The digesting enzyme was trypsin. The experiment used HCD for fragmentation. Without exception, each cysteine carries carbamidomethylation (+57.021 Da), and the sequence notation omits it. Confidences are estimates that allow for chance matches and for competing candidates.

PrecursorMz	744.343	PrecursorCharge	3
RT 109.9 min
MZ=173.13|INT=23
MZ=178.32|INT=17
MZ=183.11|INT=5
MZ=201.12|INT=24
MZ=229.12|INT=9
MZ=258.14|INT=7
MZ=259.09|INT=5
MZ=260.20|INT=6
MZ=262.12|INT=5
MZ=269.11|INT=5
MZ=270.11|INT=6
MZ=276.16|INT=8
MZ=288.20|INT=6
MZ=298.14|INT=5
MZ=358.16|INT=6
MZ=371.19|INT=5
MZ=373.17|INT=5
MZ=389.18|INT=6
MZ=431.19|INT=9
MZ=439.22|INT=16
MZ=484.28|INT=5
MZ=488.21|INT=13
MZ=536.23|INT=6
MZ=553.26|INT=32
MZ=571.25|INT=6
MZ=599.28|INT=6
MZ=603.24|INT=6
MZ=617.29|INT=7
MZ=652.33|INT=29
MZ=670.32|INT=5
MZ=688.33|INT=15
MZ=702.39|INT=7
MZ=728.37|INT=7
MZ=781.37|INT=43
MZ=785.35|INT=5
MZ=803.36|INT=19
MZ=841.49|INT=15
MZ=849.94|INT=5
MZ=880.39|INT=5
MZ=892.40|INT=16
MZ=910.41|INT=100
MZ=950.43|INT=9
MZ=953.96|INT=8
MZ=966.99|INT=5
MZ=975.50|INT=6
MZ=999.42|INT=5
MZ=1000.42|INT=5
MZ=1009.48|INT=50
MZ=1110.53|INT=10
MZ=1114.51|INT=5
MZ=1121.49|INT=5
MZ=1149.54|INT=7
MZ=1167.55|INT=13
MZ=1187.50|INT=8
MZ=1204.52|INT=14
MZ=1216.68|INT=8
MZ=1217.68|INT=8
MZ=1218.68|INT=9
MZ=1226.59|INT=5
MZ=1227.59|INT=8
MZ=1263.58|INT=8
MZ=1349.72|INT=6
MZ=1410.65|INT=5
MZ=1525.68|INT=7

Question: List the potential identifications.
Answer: VTDGPFADFNGTVEEVNYEK - 99%

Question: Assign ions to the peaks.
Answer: 276.16 -> y2 | 439.22 -> y3 | 553.26 -> y4 | 652.33 -> y5 | 781.37 -> y6 | 910.41 -> y7 | 1009.48 -> y8 | 1110.53 -> y9 | 1167.55 -> y10 | 201.12 -> b2 | 373.17 -> b4 | 617.29 -> b6 | 688.33 -> b7 | 803.36 -> b8 | 950.43 -> b9 | 1121.49 -> b11 | 258.14 -> y2-H2O | 536.23 -> y4-NH3 | 892.40 -> y7-H2O | 1149.54 -> y10-H2O | 1263.58 -> y11-H2O | 1410.65 -> y12-H2O | 1525.68 -> y13-H2O | 183.11 -> b2-H2O | 298.14 -> b3-H2O | 599.28 -> b6-H2O | 670.32 -> b7-H2O | 785.35 -> b8-H2O | 1204.52 -> b12-H2O | 173.13 -> a2 | 229.12 -> int(VE) | 259.09 -> int(EE) | 262.12 -> int(FN) | 270.11 -> int(DGP) | 358.16 -> int(VEE) | 431.19 -> int(PFAD)

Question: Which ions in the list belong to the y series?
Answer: y2, y3, y4, y5, y6, y7, y8, y9 and y10.

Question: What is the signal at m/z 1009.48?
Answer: Ion y8 is the peak at m/z 1009.48: the last 8 residues (VEEVNYEK), charge 1+.